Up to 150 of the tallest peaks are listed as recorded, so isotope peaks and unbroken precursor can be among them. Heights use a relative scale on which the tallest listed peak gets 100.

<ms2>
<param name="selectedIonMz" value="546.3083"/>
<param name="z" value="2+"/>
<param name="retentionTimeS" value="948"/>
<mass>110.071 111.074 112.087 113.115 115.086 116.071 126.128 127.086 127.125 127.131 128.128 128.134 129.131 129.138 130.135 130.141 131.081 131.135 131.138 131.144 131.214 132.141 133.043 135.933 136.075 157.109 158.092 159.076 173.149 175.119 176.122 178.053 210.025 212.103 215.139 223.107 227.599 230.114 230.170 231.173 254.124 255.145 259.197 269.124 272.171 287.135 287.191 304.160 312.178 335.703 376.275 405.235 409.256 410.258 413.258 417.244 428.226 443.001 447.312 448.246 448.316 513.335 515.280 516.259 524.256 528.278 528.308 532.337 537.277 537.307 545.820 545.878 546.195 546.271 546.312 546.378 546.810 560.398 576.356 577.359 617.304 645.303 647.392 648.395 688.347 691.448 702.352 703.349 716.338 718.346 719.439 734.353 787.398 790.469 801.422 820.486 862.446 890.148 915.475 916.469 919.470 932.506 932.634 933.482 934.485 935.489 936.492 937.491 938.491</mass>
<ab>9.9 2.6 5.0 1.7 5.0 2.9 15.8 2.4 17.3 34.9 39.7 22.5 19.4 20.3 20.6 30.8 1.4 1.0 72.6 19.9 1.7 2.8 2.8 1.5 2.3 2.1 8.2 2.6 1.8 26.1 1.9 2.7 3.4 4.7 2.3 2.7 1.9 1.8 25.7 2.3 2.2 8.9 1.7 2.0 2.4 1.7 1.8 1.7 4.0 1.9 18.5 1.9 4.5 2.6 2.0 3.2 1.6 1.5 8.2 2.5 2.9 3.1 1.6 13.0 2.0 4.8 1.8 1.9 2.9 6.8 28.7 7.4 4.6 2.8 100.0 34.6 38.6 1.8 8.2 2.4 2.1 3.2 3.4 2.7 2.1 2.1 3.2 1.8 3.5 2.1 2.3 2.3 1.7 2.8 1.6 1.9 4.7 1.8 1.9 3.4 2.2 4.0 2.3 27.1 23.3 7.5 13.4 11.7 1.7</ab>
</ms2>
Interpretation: [TMT6plex]-GGGDEAK[TMT6plex] (confidence 0.95)
Mods: a TMT 6/10/11-plex tag on the N-terminus and a TMT 6/10/11-plex tag on K7
Precursor mass error: -0.4 ppm
Protein: Na(+)/H(+) exchange regulatory cofactor NHE-RF1 (Nherf1, P70441)
Protein positions: 216-222
Residues whose order the peaks leave open: G2-D4
Fragment assignments:
- reporter, 126.128
- reporter, 127.125
- reporter, 127.131
- reporter, 128.128
- reporter, 128.134
- reporter, 129.131
- reporter, 129.138
- reporter, 130.135
- reporter, 130.141
- reporter, 131.135
- reporter, 131.138
- reporter, 131.144
- reporter isotope, 132.141
- whole tag, 230.170
- whole tag isotope, 231.173
- a1, 259.197
- b1, 287.191
- y1, 376.275
- y2, 447.312
- y2 isotope, 448.316
- b4, 516.259
- prec-H2O++, 537.307
- y3, 576.356
- y3 isotope, 577.359
- a5, 617.304
- b5, 645.303
- a6, 688.347
- b6, 716.338

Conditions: Biological source: Mus musculus. Sample conditions: strain: C57BL/6N; sex: male and female mixed in TMT set. Proteins were cut into peptides with trypsin. Spectra were recorded on Orbitrap Exploris 240 using HCD fragmentation.